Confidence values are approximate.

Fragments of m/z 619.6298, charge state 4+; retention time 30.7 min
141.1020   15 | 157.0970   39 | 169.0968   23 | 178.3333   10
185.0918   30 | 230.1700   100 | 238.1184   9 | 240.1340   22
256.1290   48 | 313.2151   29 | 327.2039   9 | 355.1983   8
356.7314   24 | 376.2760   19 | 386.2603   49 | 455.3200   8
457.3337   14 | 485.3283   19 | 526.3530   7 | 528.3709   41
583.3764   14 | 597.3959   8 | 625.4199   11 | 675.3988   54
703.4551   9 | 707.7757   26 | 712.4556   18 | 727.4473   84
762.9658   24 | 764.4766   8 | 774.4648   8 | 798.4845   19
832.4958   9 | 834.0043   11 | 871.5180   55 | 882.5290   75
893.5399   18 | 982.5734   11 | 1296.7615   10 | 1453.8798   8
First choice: SPAVK[+229.1629]PAAAPK[+229.1629]QPVGGGQK[+229.1629] (confidence 99%)
PTMs: a TMT 6/10/11-plex tag on K5, a TMT 6/10/11-plex tag on K11 and a TMT 6/10/11-plex tag on K19 | Mass error: -1.6 ppm | Cleavages seen: 12 of 18 | Taxon: Homo sapiens
Explained peaks: 376.28 = y1, 675.40 = y5, 774.46 = y6, 871.52 = y7, 1453.88 = y10, 727.45 = y10^2, 762.97 = y11^2, 798.48 = y12^2, 834.00 = y13^2, 882.53 = y14^2, 707.78 = y15^3, 764.48 = y17^3, 185.09 = b2, 256.13 = b3, 355.20 = b4, 712.46 = b5, 356.73 = b5^2, 238.12 = b3-H2O, 157.10 = a2, 327.20 = a4, 141.10 = PA-CO internal, 169.10 = PA internal, 240.13 = PAA internal, 455.32 = K[+229.1629]P internal, 457.33 = VK[+229.1629] internal, 526.35 = K[+229.1629]PA internal, 528.37 = AVK[+229.1629] internal, 583.38 = PK[+229.1629]Q internal, 597.40 = K[+229.1629]PAA internal, 625.42 = PAVK[+229.1629] internal, 230.17 = intact tag

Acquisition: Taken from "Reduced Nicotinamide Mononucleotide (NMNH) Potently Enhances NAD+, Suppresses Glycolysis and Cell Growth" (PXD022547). Organism of origin: Homo sapiens. Digestion of the proteins employed trypsin. Instrument and fragmentation method: Orbitrap Fusion Lumos, HCD.